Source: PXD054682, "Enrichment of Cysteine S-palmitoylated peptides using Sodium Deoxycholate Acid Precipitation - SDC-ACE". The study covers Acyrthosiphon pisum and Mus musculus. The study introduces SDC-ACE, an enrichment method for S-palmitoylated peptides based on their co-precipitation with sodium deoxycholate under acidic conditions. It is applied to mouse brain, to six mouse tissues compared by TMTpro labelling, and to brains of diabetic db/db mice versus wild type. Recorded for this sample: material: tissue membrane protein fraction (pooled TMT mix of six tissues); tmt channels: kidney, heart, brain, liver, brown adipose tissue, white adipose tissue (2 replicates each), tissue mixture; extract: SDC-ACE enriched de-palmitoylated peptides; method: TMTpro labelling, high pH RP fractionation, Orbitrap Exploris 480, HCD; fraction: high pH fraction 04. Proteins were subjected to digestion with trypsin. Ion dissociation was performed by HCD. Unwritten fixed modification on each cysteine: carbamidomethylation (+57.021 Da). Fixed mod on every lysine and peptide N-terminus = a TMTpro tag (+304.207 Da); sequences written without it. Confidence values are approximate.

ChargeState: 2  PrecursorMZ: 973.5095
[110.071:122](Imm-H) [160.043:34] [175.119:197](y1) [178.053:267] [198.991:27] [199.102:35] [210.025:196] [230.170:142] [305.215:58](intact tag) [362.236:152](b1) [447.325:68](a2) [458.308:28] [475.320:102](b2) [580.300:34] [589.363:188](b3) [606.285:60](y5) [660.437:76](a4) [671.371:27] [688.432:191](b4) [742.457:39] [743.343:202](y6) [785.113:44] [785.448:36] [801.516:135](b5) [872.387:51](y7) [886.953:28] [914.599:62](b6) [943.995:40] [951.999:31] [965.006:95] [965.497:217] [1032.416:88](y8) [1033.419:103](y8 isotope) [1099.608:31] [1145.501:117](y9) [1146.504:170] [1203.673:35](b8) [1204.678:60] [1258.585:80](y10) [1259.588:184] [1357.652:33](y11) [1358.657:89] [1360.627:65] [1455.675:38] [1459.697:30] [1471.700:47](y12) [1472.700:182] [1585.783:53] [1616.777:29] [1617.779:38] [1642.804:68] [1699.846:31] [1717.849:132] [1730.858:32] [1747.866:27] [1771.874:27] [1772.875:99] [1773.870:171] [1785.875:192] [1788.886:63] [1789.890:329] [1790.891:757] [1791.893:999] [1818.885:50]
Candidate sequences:
1) GINVILCEHSNTER (very strong)
Modifications: only the fixed ones; Mass error: +1.7 ppm; Matched intensity: 29%; Bonds covered: 10 of 13; Protein's organism: Mus musculus; Neutral mass: 1945.004 Da